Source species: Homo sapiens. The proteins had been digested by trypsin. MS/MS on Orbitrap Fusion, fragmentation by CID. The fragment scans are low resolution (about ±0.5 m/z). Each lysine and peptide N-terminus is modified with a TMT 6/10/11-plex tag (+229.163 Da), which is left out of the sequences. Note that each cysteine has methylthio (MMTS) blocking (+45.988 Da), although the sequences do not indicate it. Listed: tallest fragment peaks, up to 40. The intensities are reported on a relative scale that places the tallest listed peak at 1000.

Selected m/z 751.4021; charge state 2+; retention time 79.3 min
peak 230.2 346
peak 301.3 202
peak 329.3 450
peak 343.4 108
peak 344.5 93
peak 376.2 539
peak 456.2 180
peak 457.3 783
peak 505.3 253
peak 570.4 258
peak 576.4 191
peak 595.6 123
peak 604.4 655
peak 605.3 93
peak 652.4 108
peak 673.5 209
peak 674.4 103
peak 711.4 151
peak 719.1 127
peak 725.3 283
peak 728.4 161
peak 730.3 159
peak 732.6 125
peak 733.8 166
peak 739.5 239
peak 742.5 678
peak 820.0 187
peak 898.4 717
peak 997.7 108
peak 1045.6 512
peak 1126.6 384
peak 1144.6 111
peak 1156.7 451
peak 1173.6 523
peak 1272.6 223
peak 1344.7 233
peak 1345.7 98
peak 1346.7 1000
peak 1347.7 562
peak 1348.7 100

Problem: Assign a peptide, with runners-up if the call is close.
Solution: VQFCPFEK 99%

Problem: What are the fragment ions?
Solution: b2 = 457.3; y5 = 898.4; precursor-H2O^2 = 742.5; b3 = 604.4; y1 = 376.2; y7 = 1173.6; y6 = 1045.6; b1 = 329.3; b7 = 1126.6; y2 = 505.3; a1 = 301.3; a3 = 576.4; y3 = 652.4; b3+i = 605.3